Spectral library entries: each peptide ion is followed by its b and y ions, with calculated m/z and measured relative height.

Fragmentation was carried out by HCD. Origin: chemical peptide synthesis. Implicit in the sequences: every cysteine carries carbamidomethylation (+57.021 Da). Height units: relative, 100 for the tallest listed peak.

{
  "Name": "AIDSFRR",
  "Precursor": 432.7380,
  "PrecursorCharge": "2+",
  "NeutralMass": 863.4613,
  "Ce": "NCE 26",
  "peaks": [[175.119, 24, "y1"], [185.128, 17, "b2"], [283.164, 100, "y4++"], [300.155, 4, "b3"], [331.220, 1, "y2"], [340.677, 15, "y5++"], [397.219, 12, "y6++"], [478.288, 2, "y3"], [565.320, 5, "y4"], [680.347, 16, "y5"], [690.357, 11, "b6"]]
}

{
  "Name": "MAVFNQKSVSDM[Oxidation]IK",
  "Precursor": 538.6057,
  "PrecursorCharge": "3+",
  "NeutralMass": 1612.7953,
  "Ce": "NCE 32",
  "peaks": [[147.113, 30, "y1"], [203.085, 89, "b2"], [260.197, 16, "y2"], [302.153, 17, "b3"], [407.232, 16, "y3"], [453.729, 2, "b8++"], [503.263, 3, "b9++"], [522.259, 12, "y4"], [526.276, 6, "y9++"], [563.265, 3, "b5"], [583.298, 35, "y10++"], [604.292, 2, "b11++"], [609.291, 35, "y5"], [656.832, 96, "y11++"], [706.366, 90, "y12++"], [708.360, 21, "y6"], [734.352, 7, "b13++"], [741.885, 100, "y13++"], [795.392, 71, "y7"], [906.450, 6, "b8"], [923.487, 29, "y8"], [1005.519, 3, "b9"], [1051.545, 8, "y9"], [1165.588, 8, "y10"], [1312.657, 3, "y11"]]
}

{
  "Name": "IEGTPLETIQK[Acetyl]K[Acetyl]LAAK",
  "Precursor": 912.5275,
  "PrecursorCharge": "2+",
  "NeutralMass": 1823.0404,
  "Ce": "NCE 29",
  "peaks": [[147.113, 13, "y1"], [218.150, 15, "y2"], [243.134, 43, "b2"], [289.187, 19, "y3"], [300.155, 18, "b3"], [401.203, 20, "b4"], [402.271, 15, "y4"], [498.256, 7, "b5"], [572.377, 17, "y5"], [611.340, 4, "b6"], [712.430, 100, "y12++"], [740.383, 4, "b7"], [742.482, 23, "y6"], [762.953, 7, "y13++"], [855.985, 1, "y15++"], [870.541, 33, "y7"], [983.625, 23, "y8"], [1084.672, 44, "y9"], [1213.715, 38, "y10"], [1326.799, 14, "y11"], [1423.852, 93, "y12"], [1581.921, 8, "y14"]]
}

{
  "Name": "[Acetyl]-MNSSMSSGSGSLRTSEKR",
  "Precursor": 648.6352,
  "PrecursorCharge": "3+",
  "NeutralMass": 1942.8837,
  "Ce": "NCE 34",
  "peaks": [[175.119, 28, "y1"], [288.101, 21, "b2"], [303.214, 29, "y2"], [375.133, 6, "b3"], [488.780, 2, "y8++"], [517.291, 3, "y9++"], [560.807, 4, "y10++"], [589.318, 21, "y11++"], [620.336, 4, "y5"], [632.834, 34, "y12++"], [676.350, 100, "y13++"], [741.870, 68, "y14++"], [785.386, 78, "y15++"], [828.902, 48, "y16++"], [885.924, 28, "y17++"]]
}